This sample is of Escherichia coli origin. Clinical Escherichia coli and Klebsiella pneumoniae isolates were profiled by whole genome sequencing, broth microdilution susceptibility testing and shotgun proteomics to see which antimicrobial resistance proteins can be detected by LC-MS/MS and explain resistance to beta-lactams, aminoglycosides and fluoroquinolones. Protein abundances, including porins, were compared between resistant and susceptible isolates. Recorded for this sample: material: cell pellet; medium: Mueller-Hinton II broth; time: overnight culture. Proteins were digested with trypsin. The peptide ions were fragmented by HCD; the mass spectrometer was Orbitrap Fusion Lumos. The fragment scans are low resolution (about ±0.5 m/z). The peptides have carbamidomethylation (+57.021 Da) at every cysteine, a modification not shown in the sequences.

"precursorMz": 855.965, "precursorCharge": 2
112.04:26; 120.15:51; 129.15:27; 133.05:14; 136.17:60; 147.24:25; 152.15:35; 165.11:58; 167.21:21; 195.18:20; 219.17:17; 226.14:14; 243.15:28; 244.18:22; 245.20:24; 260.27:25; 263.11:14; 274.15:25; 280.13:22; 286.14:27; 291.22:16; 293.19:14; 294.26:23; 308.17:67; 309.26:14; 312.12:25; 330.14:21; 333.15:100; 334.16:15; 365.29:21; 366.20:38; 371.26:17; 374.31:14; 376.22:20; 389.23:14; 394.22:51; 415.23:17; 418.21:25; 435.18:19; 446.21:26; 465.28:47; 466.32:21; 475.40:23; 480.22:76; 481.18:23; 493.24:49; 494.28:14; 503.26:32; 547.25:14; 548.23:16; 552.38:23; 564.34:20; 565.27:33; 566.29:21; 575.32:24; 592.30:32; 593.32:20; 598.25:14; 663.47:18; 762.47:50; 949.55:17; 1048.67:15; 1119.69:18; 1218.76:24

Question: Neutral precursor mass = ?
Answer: The m/z less the proton mass (1.00728), all multiplied by 2, is 1709.915 Da.

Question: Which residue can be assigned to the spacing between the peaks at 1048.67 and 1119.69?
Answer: A difference of 71.02 is observed; it matches alanine (A), residue mass 71.04.

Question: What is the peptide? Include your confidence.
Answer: AQGHVVAGQTPLYEIK (confidence 99%)

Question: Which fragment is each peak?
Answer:
m/z 136.17: imm(Y)
m/z 394.22: b4
m/z 762.47: y6
m/z 493.24: b5
m/z 465.28: a5
m/z 366.20: a4
m/z 592.30: b6
m/z 243.15: y2-NH3
m/z 129.15: y1-H2O
m/z 260.27: y2
m/z 147.24: y1
m/z 575.32: b6-NH3
m/z 1218.76: y11
m/z 552.38: y4
m/z 475.40: b10(2+) or b5-H2O
m/z 564.34: a6
m/z 376.22: b4-H2O
m/z 1119.69: y10
m/z 663.47: b7
m/z 949.55: b10
m/z 371.26: y3-H2O
m/z 1048.67: y9
m/z 494.28: b5 13C
m/z 389.23: y3

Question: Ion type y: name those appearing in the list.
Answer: y1, y2, y3, y4, y6, y9, y10 and y11.

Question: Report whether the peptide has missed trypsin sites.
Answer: Missed sites: 0.

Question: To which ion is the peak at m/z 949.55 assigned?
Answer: m/z 949.55 is due to b10, that is, the first 10 residues (AQGHVVAGQT), charge 1+.